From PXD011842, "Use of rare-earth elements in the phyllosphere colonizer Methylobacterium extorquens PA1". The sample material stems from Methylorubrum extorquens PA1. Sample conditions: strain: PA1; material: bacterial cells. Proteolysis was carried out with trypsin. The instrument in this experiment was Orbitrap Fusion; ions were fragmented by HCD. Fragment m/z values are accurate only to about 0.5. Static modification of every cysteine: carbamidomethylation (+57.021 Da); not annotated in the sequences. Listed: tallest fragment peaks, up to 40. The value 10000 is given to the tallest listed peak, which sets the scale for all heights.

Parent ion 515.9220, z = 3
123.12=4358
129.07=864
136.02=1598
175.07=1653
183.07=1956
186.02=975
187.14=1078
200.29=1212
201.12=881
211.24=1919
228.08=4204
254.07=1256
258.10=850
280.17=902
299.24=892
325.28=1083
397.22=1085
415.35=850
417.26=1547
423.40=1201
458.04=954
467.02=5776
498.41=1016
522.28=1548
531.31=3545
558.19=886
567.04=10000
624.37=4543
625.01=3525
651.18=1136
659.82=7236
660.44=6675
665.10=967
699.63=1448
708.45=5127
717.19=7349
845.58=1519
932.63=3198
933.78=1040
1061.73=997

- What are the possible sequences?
  LNADAESGENKLER (99%)

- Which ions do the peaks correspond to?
  175.07,y1
417.26,y3
845.58,y7
423.40,y7++
932.63,y8
467.02,y8++
1061.73,y9
531.31,y9++
567.04,y10++
624.37,y11++
659.82,y12++
717.19,y13++
228.08,b2
299.24,b3
458.04,y8-H2O++
522.28,y9-H2O++
211.24,b2-NH3
397.22,b4-NH3
200.29,a2
933.78,y8 M+1

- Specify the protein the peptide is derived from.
  Amino acid transporter (BK022_16425, A0A1S1P7C6), residues 18 to 31 (not unique: other genes encoding it, 1).

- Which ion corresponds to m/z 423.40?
  The ion y7++ accounts for m/z 423.40: the last 7 residues (GENKLER), charge 2+.

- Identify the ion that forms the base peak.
  m/z 567.04 represents y10++, namely the last 10 residues (AESGENKLER), charge 2+.

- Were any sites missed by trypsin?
  1 skipped, after K11.